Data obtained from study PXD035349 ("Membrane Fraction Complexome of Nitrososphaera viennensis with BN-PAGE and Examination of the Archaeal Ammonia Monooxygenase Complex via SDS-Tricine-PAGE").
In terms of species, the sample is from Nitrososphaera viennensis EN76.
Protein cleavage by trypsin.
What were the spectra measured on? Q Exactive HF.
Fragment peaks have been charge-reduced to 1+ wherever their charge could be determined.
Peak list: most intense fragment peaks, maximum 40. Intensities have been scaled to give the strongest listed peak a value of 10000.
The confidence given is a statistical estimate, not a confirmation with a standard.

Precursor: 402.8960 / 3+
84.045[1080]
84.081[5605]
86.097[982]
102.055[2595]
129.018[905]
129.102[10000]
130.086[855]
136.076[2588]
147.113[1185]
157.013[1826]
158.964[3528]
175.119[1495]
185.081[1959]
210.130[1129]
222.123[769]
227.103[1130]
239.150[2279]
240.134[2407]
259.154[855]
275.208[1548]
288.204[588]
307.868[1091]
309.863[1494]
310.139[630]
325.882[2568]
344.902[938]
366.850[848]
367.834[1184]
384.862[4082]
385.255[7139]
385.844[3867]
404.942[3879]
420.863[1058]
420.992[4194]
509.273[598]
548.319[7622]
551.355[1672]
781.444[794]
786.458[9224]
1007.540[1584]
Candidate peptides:
1) KAPETEYIKK 0.90
Mods: none; Chemical formula: C55H91N13O17; Calculated monoisotopic mass: 1205.6656 Da; Share of listed intensity explained: 31%; Bonds covered: 5 of 9; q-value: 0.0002; Protein match: Uncharacterized protein (NVIE_021390, A0A060HMQ2); Location: 150-159; Residues whose order the peaks leave open: K1-A2, P3-E4, T5-E6, Y7-I8
Explained peaks: 84.05 Imm-E-H2O, 84.08 Imm-K-NH3, 86.10 Imm-L/I, 102.06 Imm-E, 129.10 y1-H2O, 130.09 y1-NH3, 136.08 Imm-Y, 147.11 y1, 275.21 y2, 509.27 b5-H2O, 551.36 y4, 781.44 y6, 1007.54 y8